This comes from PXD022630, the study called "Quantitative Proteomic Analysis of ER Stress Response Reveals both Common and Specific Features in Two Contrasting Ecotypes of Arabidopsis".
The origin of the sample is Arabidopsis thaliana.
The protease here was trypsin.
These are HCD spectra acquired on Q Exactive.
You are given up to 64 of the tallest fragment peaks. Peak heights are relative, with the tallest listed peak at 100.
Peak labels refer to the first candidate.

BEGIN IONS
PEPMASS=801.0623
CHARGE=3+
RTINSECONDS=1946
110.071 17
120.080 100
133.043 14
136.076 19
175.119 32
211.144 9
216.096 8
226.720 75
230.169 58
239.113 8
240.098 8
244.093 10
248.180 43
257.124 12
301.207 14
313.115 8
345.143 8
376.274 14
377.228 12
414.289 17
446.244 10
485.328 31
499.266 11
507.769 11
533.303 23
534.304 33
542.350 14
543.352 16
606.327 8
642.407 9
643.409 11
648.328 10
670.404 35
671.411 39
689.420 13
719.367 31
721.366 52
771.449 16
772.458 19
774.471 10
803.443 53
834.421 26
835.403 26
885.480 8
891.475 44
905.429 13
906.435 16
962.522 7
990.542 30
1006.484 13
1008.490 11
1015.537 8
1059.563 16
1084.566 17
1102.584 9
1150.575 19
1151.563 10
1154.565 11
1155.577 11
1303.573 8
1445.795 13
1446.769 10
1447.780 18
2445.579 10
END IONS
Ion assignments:
ion	m/z
y1	175.12
y5	533.30
y6	648.33
y7	719.37
y9	905.43
y10	1006.48
b1	301.21
b2	414.29
b3	485.33
b4	542.35
b5	670.40
b6	771.45
a5	642.41
internal AGQ	257.12
internal TNE	345.14
F immonium	120.08
cleaved tag	230.17
Top hit: (tmt)-ALAGQTNESFFTAN(deam)ADALSSR
Posterior probability: 0.99
Modifications: a TMT 6/10/11-plex tag on the N-terminus and deamidation on N14 | Bonds covered: 12 of 20